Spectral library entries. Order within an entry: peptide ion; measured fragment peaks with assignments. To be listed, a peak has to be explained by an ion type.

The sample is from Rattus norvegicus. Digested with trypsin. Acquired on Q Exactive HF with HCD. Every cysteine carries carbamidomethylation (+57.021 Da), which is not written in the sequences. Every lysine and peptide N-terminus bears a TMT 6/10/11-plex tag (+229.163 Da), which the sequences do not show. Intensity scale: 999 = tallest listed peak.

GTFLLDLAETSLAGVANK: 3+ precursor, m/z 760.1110
102.056 = 39 "Imm-E"
120.081 = 66 "Imm-F"
185.129 = 42 "int. LA"
201.088 = 186 "int. AE"
229.119 = 105 "int. LD"
230.171 = 231 "tag ion"
376.276 = 280 "y1"
429.198 = 36 "int. DLAE"
490.320 = 509 "y2"
535.308 = 80 "b3"
544.333 = 45 "y3-NH3"
561.357 = 884 "y3"
636.858 = 105 "y11-NH3^2"
648.395 = 223 "b4"
660.425 = 215 "y4"
717.448 = 999 "y5"
771.461 = 38 "y6-NH3"
788.484 = 524 "y6"
876.505 = 807 "b6"
901.569 = 104 "y7"
988.602 = 85 "y8"
989.590 = 385 "b7"
1060.626 = 297 "b8"
1189.670 = 158 "b9"
1359.734 = 107 "b11-H2O"
Probability correct: 99%